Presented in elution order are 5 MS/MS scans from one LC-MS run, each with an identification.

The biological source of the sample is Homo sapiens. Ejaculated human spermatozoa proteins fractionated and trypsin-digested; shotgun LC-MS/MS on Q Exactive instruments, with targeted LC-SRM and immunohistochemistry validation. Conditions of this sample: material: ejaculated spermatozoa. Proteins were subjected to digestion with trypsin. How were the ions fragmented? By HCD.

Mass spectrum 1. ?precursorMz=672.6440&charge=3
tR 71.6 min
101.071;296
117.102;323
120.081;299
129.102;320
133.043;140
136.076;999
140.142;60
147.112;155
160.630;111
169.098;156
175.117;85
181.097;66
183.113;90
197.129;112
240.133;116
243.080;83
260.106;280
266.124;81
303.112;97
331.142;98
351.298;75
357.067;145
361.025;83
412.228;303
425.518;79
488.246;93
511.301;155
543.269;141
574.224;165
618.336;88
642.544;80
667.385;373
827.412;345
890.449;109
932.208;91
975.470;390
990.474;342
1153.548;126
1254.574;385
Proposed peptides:
  VC(cam)AAC(cam)TVTYYC(cam)GVVHQK, confident
PTMs: carbamidomethylation on C2, carbamidomethylation on C5 and carbamidomethylation on C11
Molecular formula: C86H134N24O26S3
Explained intensity: 60%
Cleavages seen: 10 of 16
Protein's organism: Homo sapiens
Annotated peaks: imm(Q) (101.071) | y1-18 (129.102) | imm(C(cam)) (133.043) | imm(Y) (136.076) | y1 (147.112) | b2 (260.106) | int. HQ (266.124) | int. C(cam)AA (303.112) | b3 (331.142) | y3 (412.228) | y4 (511.301) | y6 (667.385) | y7 (827.412) | y8 (990.474) | y9 (1153.548) | y10 (1254.574)

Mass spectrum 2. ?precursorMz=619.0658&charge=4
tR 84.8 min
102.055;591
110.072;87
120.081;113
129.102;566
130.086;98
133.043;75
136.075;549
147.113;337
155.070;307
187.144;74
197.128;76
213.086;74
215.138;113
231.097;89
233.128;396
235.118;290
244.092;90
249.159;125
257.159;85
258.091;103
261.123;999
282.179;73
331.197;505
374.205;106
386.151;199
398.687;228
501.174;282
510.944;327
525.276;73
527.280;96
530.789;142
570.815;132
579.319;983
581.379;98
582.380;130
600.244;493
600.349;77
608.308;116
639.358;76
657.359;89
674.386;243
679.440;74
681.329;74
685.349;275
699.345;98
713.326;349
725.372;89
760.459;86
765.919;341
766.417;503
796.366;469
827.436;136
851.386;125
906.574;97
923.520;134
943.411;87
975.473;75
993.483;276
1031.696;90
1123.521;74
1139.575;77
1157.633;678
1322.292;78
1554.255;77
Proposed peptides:
  VPC(cam)QDLTEPYIPHYTSLKPSK, confident
PTMs: carbamidomethylation on C3
Molecular formula: C112H173N27O34S
Explained intensity: 75%
Cleavages seen: 10 of 20
Protein's organism: Homo sapiens
Annotated peaks: imm(E) (102.055) | imm(H) (110.072) | y1-18 (129.102) | y1-17 (130.086) | imm(C(cam)) (133.043) | imm(Y) (136.075) | y1 (147.113) | int. LT-28 (187.144) | b2 (197.128) | int. TE-18 (213.086) | int. LT (215.138) | int. TE (231.097) | int. PY-28 (233.128) | int. PH (235.118) | int. QD (244.092) | int. PC(cam) (258.091) | int. PY (261.123) | y3 (331.197) | int. PYI (374.205) | int. PC(cam)Q (386.151) | int. PC(cam)QD (501.174) | y13^3 (510.944) | y9^2 (530.789) | y10-17^2 (570.815) | y10^2 (579.319) | b5 (600.244) | int. PHYTSL (699.345) | b6 (713.326) | y7 (760.459) | y13^2 (765.919) | y13^2 isotope (766.417) | b7-18 (796.366) | y8 (923.520) | b8 (943.411) | y10 (1157.633)

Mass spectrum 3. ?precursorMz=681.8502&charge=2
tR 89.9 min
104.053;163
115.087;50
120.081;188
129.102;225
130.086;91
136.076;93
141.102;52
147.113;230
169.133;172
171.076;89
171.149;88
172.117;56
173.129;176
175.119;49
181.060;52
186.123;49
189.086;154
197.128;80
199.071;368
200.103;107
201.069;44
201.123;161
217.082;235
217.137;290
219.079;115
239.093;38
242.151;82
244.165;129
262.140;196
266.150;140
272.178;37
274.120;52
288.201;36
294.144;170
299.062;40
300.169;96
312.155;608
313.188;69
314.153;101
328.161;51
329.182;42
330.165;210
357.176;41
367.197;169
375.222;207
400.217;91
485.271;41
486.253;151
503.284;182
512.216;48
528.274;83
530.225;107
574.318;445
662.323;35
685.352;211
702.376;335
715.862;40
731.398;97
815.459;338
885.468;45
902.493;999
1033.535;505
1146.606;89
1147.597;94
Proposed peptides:
  ESLMSLQAQLDK, confident
PTMs: none
Molecular formula: C57H99N15O21S
Explained intensity: 72%
Cleavages seen: 10 of 11
Protein's organism: Homo sapiens
Annotated peaks: imm(M) (104.053) | y1-18 (129.102) | y1-17 (130.086) | y1 (147.113) | int. SL-28 (173.129) | a2 (189.086) | b2-18 (199.071) | int. QA (200.103) | int. MS-18 (201.069) | int. SL (201.123) | b2 (217.082) | int. MS (219.079) | int. LQ (242.151) | y2 (262.140) | b3-18 (312.155) | int. LQA (313.188) | int. QAQ (328.161) | int. SLQ (329.182) | b3 (330.165) | int. QLD (357.176) | y3 (375.222) | int. SLQA (400.217) | y4-18 (485.271) | y4-17 (486.253) | y4 (503.284) | b5-18 (530.225) | y5 (574.318) | y6-17 (685.352) | y6 (702.376) | y7 (815.459) | y8-17 (885.468) | y8 (902.493) | y9 (1033.535) | y10 (1146.606)

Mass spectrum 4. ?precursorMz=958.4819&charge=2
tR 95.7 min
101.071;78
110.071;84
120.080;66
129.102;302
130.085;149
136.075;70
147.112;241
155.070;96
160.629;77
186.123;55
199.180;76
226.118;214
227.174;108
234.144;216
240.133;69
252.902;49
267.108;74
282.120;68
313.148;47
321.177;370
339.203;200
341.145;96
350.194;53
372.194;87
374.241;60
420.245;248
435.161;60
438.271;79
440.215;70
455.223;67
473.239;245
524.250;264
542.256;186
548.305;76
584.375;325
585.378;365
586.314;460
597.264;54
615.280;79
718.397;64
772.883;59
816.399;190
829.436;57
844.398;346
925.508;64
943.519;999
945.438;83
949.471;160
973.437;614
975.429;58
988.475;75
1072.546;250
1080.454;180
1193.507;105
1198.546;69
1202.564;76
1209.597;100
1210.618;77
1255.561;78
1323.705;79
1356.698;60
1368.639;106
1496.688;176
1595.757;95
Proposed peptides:
  (pyro)-QFLTSFHEPQGLQVSSK, confident
PTMs: cyclisation to pyroglutamate on the N-terminus
Molecular formula: C87H130N22O27
Explained intensity: 63%
Cleavages seen: 13 of 16
Protein's organism: Homo sapiens
Annotated peaks: imm(Q) (101.071) | imm(H) (110.071) | imm(F) (120.080) | y1-18 (129.102) | y1-17 (130.085) | y1 (147.112) | int. PQ (226.118) | y2 (234.144) | int. HE (267.108) | y3 (321.177) | b3 (372.194) | y4 (420.245) | b4-18 (455.223) | b4 (473.239) | b5-18 (542.256) | y5 (548.305) | y7 (718.397) | y14^2 (772.883) | a7 (816.399) | y15^2 (829.436) | b7 (844.398) | y9-18 (925.508) | y9 (943.519) | a8 (945.438) | precursor-18^2 (949.471) | b8 (973.437) | y10 (1072.546) | b10 (1198.546) | b11 (1255.561) | y12 (1356.698) | b12 (1368.639) | b13 (1496.688) | b14 (1595.757)

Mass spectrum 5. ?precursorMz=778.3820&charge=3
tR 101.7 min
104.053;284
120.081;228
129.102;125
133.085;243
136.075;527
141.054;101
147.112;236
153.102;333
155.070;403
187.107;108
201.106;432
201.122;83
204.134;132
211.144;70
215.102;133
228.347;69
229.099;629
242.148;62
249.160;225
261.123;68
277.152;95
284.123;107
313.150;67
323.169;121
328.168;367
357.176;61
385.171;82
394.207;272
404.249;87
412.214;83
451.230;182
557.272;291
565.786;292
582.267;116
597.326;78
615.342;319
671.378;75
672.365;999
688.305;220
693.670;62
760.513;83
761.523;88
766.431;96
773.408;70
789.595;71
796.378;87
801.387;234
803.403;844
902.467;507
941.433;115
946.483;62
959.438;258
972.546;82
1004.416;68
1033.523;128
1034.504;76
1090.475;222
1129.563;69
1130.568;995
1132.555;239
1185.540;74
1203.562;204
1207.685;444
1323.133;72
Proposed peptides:
  VDSTPGPAAYMLPMVMGPNTVGK, confident
PTMs: none
Molecular formula: C102H165N25O31S3
Explained intensity: 68%
Cleavages seen: 13 of 22
Protein's organism: Homo sapiens
Annotated peaks: imm(M) (104.053) | y1-18 (129.102) | imm(Y) (136.075) | y1 (147.112) | a2 (187.107) | int. PM-28 (201.106) | int. TV (201.122) | y2 (204.134) | int. LP (211.144) | b2 (215.102) | int. PM (229.099) | b3-18 (284.123) | int. PNT (313.150) | int. PGPA (323.169) | y7-17^2 (328.168) | b4-18 (385.171) | int. PGPAA (394.207) | y4 (404.249) | int. PNTV (412.214) | y11-17^2 (557.272) | y11^2 (565.786) | y6-18 (597.326) | y6 (615.342) | y7 (672.365) | b9 (796.378) | y8 (803.403) | y9 (902.467) | b10-18 (941.433) | b10 (959.438) | y10 (1033.523) | b11 (1090.475) | y11 (1130.568) | b12 (1203.562)